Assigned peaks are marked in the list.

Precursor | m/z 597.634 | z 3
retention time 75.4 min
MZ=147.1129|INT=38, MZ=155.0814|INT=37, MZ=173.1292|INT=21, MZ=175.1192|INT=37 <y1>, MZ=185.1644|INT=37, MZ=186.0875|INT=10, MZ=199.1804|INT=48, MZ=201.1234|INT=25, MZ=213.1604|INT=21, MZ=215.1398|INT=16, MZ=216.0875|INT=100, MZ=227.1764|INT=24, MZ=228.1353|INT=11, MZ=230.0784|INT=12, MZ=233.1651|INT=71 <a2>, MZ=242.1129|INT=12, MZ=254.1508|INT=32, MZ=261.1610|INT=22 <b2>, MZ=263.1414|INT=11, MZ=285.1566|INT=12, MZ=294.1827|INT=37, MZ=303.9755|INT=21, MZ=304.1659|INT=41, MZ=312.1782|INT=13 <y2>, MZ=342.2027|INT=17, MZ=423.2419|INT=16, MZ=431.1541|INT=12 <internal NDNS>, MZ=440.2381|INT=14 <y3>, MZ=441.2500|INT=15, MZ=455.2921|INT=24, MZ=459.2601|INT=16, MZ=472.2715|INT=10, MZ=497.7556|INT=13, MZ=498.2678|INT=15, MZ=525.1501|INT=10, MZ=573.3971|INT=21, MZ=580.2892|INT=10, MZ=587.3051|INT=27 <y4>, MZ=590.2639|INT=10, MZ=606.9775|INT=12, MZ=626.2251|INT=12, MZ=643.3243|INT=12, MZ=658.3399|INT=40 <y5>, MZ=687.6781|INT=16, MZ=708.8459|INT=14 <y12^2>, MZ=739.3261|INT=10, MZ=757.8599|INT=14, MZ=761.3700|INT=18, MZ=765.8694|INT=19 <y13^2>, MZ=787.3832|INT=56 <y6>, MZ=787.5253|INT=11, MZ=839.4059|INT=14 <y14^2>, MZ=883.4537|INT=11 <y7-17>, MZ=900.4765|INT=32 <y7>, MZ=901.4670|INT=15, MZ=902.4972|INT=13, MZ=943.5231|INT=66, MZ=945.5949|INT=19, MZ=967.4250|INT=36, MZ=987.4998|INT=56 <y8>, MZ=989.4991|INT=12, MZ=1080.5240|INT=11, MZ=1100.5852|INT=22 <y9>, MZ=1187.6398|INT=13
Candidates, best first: {"IFNDNSLSIEAFQHR": "firm"}
PTMs: none
Theoretical neutral mass: 1789.8747 Da
Bonds covered: 12 of 14
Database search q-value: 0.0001
Measured neutral mass: 1789.880 Da

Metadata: The sample is from Bos taurus. The peptides result from digestion with trypsin. MS instrument: Q Exactive | fragmentation: HCD.